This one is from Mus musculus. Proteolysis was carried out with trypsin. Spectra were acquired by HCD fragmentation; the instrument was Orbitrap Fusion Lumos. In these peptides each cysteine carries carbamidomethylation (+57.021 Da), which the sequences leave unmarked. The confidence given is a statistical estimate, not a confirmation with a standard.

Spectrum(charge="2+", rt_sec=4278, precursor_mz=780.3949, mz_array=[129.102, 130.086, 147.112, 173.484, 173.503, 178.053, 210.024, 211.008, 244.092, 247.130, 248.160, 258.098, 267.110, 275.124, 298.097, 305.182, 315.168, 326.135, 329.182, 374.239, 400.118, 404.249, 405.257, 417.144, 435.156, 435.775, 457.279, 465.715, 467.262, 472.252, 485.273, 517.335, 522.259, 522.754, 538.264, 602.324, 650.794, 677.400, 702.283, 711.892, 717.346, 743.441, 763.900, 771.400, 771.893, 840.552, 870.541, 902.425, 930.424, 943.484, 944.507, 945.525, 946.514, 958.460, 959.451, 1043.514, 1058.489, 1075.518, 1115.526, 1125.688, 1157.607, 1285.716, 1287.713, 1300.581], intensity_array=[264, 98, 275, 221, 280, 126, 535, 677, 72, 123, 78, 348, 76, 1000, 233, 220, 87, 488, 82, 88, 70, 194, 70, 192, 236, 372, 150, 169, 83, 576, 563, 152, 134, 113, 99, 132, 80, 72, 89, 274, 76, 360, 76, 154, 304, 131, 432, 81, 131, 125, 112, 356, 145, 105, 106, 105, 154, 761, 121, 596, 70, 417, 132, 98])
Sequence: KGEGLPNFDNNNIK, firm
Elemental formula: C67H106N20O23; Monoisotopic mass: 1558.7740 Da; Bonds covered: 7 of 13; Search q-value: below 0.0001; Protein match: DnaJ homolog subfamily B member 11 (Dnajb11, Q99KV1); Taxon: Mus musculus; Residues the ladder does not order: K1-E3, G4-L5, P6-F8
Annotated peaks: 129.10 y1-H2O, 130.09 y1-NH3, 147.11 y1, 244.09 int GEG, 315.17 b3, 374.24 y3, 457.28 a5, 467.26 b5-H2O, 472.25 int LPNF, 485.27 b5, 538.26 y9(2+), 602.32 y5, 650.79 b12(2+), 702.28 int PNFDNN, 717.35 y6, 771.40 precursor-H2O(2+), 771.89 precursor-NH3(2+), 958.46 b9, 1058.49 y9-NH3, 1075.52 y9, 1300.58 b12